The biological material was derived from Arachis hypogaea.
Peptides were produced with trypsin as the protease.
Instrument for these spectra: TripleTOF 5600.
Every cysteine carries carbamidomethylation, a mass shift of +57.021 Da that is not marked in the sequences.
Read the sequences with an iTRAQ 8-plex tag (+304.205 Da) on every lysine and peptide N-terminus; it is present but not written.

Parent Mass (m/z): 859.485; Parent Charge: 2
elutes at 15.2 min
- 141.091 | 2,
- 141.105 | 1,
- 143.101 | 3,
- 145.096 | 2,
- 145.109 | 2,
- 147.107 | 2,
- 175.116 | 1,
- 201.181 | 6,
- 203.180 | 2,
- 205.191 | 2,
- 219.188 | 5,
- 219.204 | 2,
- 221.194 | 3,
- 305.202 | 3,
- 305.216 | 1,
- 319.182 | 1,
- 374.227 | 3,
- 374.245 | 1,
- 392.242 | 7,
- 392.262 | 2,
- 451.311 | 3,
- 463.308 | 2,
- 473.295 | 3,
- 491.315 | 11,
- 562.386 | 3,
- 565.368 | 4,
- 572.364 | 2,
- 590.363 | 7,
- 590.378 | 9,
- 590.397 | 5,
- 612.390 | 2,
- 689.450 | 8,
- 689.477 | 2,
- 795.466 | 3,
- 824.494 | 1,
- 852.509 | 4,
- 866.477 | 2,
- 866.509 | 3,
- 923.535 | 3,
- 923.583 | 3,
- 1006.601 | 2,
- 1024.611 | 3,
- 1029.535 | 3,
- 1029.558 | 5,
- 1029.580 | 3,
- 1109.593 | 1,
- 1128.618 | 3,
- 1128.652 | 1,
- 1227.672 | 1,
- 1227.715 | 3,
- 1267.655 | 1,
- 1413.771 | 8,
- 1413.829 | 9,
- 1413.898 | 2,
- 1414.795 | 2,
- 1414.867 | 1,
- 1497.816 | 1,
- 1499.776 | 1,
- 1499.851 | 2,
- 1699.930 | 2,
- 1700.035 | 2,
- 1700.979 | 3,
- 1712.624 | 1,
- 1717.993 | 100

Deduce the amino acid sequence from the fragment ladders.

The precursor is at m/z 859.485, its charge is 2+, and its neutral mass is 1716.955 Da.

From a start of water plus a proton (19.018), the y ions read from the C-terminal end:
y1 451.311: +432.293 = K(+304.21)
y2 565.368: +114.057 = N
y4 795.466: +230.098 = maybe E + T, or M + V; order not shown
y6 1029.558: +234.092 = maybe A + Y, or F + S, or H + P; order not shown
y7 1128.618: +99.060 = V
y8 1227.672: +99.054 = V
Remainder from the last y ion to MH+: 490.29 = maybe W, or S + V, after taking off the terminal +304.21; order not shown

Series: b; read from: N-terminus; start: a proton (1.007):
b1 392.242: +391.235 = S with the terminal +304.21
b2 491.315: +99.073 = V
b3 590.378: +99.063 = V
b4 689.450: +99.072 = V
b5 852.509: +163.059 = Y
b6 923.535: +71.026 = A

Reading, N- to C-terminus: SVVVYA<gap 230.098>NK (unresolved stretches are given as masses).

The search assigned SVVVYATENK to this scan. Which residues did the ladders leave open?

TE accounts for the 230.098 gap (calc. 230.090).
Total: 1716.987 Da calculated, 1716.955 Da from the precursor.

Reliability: high
Peak labels: 1717.993 precursor, 491.315 b2, 590.378 b3, 689.450 b4, 392.242 b1, 1029.558 y6, 852.509 b5, 565.368 y2, 1128.618 y7, 451.311 y1, 923.535 b6, 473.295 b2-H2O, 562.386 a3, 795.466 y4, 1024.611 b7, 866.477 y5, 1006.601 b7-H2O, 572.364 b3-H2O, 1227.672 y8